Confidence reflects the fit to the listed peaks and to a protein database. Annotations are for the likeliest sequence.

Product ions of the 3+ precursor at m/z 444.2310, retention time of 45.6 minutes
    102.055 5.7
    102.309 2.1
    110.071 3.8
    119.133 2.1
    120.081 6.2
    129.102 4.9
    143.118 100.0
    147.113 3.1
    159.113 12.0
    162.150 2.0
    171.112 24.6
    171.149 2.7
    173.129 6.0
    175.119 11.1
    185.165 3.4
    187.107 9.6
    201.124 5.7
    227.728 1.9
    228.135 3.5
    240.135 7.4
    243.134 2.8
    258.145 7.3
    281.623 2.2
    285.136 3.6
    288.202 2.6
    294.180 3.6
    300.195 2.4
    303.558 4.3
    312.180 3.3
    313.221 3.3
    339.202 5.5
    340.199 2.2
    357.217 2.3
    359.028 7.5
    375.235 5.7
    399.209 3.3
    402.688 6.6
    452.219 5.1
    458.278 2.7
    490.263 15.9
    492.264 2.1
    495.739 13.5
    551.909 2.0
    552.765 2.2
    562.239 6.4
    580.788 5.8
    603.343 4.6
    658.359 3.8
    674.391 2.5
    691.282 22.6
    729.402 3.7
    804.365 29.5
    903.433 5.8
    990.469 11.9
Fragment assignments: {"y1": 175.119, "y2": 312.180, "y3": 399.209, "y4": 562.239, "y4^2+": 281.623, "y5": 691.282, "y6": 804.365, "y6^2+": 402.688, "y7": 903.433, "y7^2+": 452.219, "y8": 990.469, "y8^2+": 495.739, "y10^2+": 580.788, "b2": 171.112, "b3": 228.135, "a2": 143.118, "internal-SV-CO": 159.113, "internal-IS-CO": 173.129, "internal-SV": 187.107, "internal-IS": 201.124, "internal-GIS-H2O": 240.135, "internal-LE": 243.134, "internal-GIS": 258.145, "Imm-E": 102.055, "Imm-H": 110.071}
Potential peptides:
1. GIGISVLEM(diox)SHR: probable
Chemical formula: C55H95N17O19S
Theoretical neutral mass: 1329.6711 Da
Precursor error: +0.1 ppm
Matched intensity: 74%
Taxon: Bos taurus
Neutral mass: 1329.671 Da
Stretches of unproven order: G1-I2

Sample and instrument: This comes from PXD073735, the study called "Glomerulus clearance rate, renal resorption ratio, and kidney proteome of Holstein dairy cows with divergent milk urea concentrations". Sample origin: Bos taurus. Experimental condition: strain: German Holstein; material: kidney cortex and medulla; medium: total mixed ration, 15% crude protein. The enzyme used for digestion was trypsin. Run on Q Exactive HF.